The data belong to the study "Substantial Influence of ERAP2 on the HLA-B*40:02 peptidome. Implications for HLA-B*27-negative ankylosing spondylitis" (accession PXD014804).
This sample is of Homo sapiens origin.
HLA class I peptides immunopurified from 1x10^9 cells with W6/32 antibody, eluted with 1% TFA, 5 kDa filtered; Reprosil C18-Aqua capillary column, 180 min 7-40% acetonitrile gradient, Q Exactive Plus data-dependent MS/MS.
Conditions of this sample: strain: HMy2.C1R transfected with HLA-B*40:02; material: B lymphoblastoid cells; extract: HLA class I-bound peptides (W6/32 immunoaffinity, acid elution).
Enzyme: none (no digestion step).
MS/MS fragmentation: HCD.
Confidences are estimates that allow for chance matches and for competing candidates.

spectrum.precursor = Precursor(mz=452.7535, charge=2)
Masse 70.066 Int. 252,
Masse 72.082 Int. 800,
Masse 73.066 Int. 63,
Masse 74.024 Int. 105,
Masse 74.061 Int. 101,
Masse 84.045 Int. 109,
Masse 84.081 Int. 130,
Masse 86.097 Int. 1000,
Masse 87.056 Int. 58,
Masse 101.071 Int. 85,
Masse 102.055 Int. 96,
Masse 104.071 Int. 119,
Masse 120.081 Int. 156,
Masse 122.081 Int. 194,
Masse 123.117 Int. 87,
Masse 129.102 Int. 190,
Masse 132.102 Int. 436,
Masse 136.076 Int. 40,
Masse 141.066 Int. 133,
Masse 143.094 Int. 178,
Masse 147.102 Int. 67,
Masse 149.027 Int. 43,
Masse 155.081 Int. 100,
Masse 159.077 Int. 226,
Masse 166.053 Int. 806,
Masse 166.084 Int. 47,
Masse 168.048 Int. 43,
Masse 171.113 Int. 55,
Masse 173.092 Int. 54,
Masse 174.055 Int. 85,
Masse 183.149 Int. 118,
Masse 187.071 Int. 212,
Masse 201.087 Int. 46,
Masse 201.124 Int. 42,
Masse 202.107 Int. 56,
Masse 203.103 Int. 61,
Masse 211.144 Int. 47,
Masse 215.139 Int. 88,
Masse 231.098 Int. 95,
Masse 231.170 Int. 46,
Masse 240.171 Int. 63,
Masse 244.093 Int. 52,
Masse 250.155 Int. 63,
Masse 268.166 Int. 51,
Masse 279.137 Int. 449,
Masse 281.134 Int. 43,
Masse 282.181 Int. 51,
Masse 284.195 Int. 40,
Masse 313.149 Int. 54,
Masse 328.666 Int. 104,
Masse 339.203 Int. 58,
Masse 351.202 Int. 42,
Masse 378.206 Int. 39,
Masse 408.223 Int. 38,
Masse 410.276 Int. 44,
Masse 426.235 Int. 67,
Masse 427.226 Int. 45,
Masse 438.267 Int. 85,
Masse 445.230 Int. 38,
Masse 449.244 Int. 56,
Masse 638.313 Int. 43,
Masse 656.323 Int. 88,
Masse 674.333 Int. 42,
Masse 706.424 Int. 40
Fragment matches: 132.102 = y1; 231.170 = y2; 231.098 = b2; 445.230 = b4; 674.333 = b6; 656.323 = b6-H2O; 74.061 = a1; 203.103 = a2; 72.082 = immonium V; 84.045 = immonium E-H2O; 86.097 = immonium L/I; 101.071 = immonium Q; 102.055 = immonium E
Best match: TELTQTVL
Posterior probability: 90%
Modified residues: none | Theoretical neutral mass: 903.4913 Da | Share of listed intensity explained: 36% | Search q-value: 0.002 | Protein: Ski-like protein (SKIL, P12757) | Location: 142-149 | Organism: Homo sapiens | Neutral mass: 903.492 Da